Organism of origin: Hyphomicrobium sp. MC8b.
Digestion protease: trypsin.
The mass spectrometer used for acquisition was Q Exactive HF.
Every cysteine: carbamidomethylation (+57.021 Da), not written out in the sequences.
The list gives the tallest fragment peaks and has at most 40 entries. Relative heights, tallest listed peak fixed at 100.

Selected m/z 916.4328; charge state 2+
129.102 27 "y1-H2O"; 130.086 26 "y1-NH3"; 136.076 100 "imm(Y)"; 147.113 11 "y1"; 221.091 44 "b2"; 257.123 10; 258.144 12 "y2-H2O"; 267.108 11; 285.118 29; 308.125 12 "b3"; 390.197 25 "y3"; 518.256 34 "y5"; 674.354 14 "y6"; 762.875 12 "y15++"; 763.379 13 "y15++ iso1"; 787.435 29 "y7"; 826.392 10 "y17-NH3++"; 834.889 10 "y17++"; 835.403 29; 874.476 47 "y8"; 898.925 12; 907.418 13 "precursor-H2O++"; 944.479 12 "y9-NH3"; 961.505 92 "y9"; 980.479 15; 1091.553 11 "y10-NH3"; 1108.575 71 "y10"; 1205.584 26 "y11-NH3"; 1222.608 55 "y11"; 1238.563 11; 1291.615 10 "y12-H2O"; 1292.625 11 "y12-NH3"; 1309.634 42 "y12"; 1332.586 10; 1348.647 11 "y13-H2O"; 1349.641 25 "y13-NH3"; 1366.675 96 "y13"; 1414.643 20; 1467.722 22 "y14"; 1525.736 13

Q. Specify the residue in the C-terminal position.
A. It is lysine (K).

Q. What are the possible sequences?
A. YGSGTGSNFSSLRGANEK
How sure: 99%

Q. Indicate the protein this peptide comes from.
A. Vitamin B12-dependent ribonucleotide reductase (SAMN04488557_1937, A0A1I7NFM8, Hyphomicrobium facile), residues 227 to 244 (shared; other genes: 1).

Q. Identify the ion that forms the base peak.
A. Assignment for m/z 136.076: imm(Y), i.e. the immonium ion of tyrosine.

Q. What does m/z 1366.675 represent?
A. m/z 1366.675 is assigned as y13, that is, the last 13 residues (GSNFSSLRGANEK), charge 1+.